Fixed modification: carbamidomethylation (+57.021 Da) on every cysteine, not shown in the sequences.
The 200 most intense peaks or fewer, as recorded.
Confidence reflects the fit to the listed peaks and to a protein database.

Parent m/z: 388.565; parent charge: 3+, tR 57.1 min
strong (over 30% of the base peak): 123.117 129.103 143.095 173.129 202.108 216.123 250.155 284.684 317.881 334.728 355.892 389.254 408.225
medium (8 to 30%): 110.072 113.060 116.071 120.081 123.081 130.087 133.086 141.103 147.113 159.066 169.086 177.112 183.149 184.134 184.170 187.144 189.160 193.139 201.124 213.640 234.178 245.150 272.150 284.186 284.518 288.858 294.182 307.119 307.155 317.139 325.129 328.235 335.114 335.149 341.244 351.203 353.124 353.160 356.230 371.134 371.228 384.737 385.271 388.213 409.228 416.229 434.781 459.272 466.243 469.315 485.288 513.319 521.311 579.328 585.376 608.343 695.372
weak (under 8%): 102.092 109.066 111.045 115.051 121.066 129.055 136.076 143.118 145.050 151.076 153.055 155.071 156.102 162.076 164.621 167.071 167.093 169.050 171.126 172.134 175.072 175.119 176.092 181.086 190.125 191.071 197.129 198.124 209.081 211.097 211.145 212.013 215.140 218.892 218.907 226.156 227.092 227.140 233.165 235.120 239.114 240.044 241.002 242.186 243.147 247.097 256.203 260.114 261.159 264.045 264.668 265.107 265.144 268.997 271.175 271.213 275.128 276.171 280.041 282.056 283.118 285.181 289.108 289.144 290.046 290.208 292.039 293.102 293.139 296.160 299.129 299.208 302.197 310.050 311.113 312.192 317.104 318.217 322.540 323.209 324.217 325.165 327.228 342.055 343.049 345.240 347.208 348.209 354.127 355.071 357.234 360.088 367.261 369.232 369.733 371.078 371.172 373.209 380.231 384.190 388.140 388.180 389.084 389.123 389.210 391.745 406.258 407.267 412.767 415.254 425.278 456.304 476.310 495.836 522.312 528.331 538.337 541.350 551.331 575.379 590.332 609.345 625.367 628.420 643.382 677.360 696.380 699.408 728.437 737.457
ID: K(+114.04)LLSSLGGFK
Posterior probability: 90%
Not ruled out: -
PTMs: a diglycine remnant of ubiquitin on K1
Explained intensity: 16%
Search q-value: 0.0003
Protein's organism: Homo sapiens
Precursor neutral mass: 1162.673 Da
Order not fixed by the main ion series: K1-L3
Peak identities: {"147.113": "y1", "294.182": "y2", "351.203": "y3", "408.225": "y4", "521.311": "y5", "261.159": "y5^2+", "608.343": "y6", "695.372": "y7", "469.315": "b3", "643.382": "b5", "129.103": "y1-18", "130.087": "y1-17", "276.171": "y2-18", "590.332": "y6-18", "296.160": "y6-17^2+", "677.360": "y7-18", "226.156": "b3-18^2+", "538.337": "b4-18", "625.367": "b5-18", "328.235": "a2", "120.081": "immonium F", "409.228": "y4 iso1", "522.312": "y5 iso1", "609.345": "y6 iso1", "696.380": "y7 iso1"}

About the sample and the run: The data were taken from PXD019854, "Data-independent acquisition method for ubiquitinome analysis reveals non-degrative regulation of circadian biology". The sample is from Homo sapiens. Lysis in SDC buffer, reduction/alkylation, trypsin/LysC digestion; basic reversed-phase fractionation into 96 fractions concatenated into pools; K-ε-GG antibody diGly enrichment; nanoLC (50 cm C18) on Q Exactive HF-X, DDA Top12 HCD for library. Sample conditions: strain: U2OS; material: cells; treatment: MG132 (proteasome inhibitor); dose: 10 µM; time: 4 h; medium: DMEM with 10% fetal bovine serum; extract: diGly (K-ε-GG) antibody enrichment; fraction: pool P2. Digest: trypsin. MS2 fragmentation method: HCD.